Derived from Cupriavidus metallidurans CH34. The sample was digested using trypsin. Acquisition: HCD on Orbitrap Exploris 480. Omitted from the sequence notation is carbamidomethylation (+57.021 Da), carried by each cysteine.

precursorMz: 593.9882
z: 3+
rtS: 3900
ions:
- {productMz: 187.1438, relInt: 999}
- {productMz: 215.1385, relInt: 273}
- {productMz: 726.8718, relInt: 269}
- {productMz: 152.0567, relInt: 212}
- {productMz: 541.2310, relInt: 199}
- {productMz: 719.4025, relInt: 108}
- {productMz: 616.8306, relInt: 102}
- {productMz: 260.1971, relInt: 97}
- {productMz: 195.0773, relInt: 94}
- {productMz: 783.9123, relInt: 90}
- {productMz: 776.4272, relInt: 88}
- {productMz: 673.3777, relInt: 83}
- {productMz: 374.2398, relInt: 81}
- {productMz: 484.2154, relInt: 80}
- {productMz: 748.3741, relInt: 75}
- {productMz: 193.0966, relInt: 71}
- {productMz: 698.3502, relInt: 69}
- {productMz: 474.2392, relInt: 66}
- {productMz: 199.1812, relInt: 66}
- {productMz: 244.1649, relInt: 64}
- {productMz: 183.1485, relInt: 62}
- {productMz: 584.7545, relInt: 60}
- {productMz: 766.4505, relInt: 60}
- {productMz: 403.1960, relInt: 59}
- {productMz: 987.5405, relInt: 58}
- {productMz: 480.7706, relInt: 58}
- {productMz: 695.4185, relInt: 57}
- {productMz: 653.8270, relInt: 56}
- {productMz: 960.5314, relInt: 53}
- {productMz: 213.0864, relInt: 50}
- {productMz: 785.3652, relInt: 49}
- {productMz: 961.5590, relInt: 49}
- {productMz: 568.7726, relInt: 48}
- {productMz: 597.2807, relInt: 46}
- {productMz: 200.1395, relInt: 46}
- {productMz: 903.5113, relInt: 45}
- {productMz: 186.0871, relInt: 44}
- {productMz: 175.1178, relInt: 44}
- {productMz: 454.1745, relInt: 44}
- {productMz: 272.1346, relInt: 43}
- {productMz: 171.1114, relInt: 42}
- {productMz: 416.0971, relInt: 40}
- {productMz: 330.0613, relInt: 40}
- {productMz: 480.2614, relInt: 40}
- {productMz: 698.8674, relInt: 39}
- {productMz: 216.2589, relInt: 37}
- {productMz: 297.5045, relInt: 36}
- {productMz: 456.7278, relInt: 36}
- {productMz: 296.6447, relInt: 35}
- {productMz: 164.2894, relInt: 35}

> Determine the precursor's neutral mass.
In daltons, 1778.943, from (m/z − 1.00728) × 3.

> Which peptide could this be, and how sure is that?
TIIGYGSQGHAHALNLK (confidence 99%)

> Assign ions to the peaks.
internal-IG 171.11
internal-QG 186.09
a2 187.14
b2 215.14
y4^2 244.16
y2 260.20
y3 374.24
y9^2 480.77
y12^2 616.83
y6 695.42
y13^2 698.35
y14^2 726.87
y7 766.45
y8 903.51
y9 960.53

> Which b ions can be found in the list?
b2.

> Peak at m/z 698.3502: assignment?
m/z 698.3502 is assigned as y13^2, that is, the last 13 residues (YGSQGHAHALNLK), charge 2+.

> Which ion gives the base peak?
The ion a2 gives the peak at m/z 187.1438; it corresponds to the first 2 residues (TI), charge 1+, minus CO.